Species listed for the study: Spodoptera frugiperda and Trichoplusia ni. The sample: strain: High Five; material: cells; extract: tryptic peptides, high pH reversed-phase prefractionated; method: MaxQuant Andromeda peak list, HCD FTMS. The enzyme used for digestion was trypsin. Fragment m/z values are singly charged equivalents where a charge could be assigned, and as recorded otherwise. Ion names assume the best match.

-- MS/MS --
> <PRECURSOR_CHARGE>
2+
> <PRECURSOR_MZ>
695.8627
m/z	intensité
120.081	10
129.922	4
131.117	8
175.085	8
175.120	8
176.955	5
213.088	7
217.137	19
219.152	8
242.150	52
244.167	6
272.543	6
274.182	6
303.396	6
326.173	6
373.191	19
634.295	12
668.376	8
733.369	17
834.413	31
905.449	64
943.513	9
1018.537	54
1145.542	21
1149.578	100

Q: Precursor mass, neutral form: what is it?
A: 1389.711 Da, which is the difference m/z − 1.00728 multiplied by 2.

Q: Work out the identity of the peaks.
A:
175.120 → y1+ +R
634.295 → y5+
733.369 → y6+ +V
834.413 → y7+ +T
905.449 → y8+ +A
1018.537 → y9+ +L
1149.578 → y10+ +M
242.150 → b2+ +LQ
373.191 → b3+ +M

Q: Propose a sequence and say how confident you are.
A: LQMLATVQEMAR
Probability correct: 99%

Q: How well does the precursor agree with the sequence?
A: Theoretical m/z = 695.8627, thus error = 0.0 ppm.